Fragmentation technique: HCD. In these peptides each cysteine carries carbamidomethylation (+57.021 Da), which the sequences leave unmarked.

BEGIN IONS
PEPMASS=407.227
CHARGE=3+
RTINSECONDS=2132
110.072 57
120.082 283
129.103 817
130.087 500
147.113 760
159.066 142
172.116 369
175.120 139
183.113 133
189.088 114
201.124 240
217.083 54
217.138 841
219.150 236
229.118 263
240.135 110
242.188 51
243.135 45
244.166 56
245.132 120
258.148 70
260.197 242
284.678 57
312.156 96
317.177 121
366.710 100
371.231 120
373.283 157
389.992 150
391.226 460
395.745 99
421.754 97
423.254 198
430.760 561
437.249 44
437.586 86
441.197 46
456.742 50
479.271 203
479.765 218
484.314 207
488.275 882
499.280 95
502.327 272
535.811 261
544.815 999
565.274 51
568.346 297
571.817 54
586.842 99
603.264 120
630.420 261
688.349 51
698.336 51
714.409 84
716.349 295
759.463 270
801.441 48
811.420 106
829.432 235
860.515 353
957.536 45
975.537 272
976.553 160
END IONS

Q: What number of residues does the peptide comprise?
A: 10 residues.

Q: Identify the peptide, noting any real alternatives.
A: MLDTEKELLK
Confidence: 99%

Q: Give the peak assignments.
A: 129.103 [y1-H2O], 130.087 [y1-NH3], 147.113 [y1], 189.088 [int. DT-CO], 201.124 [int. LD-CO], 217.083 [int. DT], 217.138 [a2], 229.118 [int. LD], 240.135 [int. EK-H2O], 242.188 [y2-H2O], 243.135 [int. EL], 245.132 [b2], 258.148 [int. EK], 260.197 [y2], 371.231 [y6-H2O 2+], 373.283 [y3], 421.754 [y7-H2O 2+], 430.760 [y7 2+], 479.271 [y8-H2O 2+], 479.765 [y8-NH3 2+], 484.314 [y4-H2O], 488.275 [y8 2+], 502.327 [y4], 535.811 [y9-H2O 2+], 544.815 [y9 2+], 630.420 [y5], 759.463 [y6], 860.515 [y7], 957.536 [y8-H2O], 975.537 [y8]

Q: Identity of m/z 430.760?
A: The ion observed at m/z 430.760 is y7 2+. It represents the last 7 residues (TEKELLK), charge 2+.

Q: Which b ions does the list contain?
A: b2.

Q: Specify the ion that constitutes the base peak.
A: m/z: 544.815 | Ion: y9 2+ | Description: the last 9 residues (LDTEKELLK), charge 2+

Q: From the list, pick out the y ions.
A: y1, y2, y3, y4, y5, y6, y7, y8 and y9.